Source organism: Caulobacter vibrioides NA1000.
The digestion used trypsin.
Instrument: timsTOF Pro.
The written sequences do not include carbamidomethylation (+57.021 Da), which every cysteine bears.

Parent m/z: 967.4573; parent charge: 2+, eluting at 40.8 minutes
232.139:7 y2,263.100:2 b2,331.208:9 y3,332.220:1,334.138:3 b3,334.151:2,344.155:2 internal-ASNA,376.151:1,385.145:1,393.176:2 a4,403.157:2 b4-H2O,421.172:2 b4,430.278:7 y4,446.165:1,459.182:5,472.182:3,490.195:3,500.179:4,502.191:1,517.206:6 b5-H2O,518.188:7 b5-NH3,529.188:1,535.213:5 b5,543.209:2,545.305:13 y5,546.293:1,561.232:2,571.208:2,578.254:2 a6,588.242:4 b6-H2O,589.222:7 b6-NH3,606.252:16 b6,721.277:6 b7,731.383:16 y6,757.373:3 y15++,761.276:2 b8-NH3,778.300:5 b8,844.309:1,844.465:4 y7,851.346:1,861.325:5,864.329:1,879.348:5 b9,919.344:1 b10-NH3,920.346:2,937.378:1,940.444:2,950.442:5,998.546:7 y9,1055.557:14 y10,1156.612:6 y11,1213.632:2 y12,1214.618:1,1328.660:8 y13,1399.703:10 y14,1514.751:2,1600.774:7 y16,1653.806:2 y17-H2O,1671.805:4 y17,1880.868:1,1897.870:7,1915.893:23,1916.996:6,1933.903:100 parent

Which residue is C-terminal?
It is arginine (R).

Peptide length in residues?
19 amino acid residues.

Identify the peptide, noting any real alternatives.
1) FDASNAN[Deamidated]GTGPGLWDVVGR (secure, 98%)

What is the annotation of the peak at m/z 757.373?
m/z: 757.373 | Ion: y15++ | Description: the last 15 residues (NANGTGPGLWDVVGR), charge 2+

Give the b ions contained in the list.
b2, b3, b4, b5, b6, b7, b8 and b9.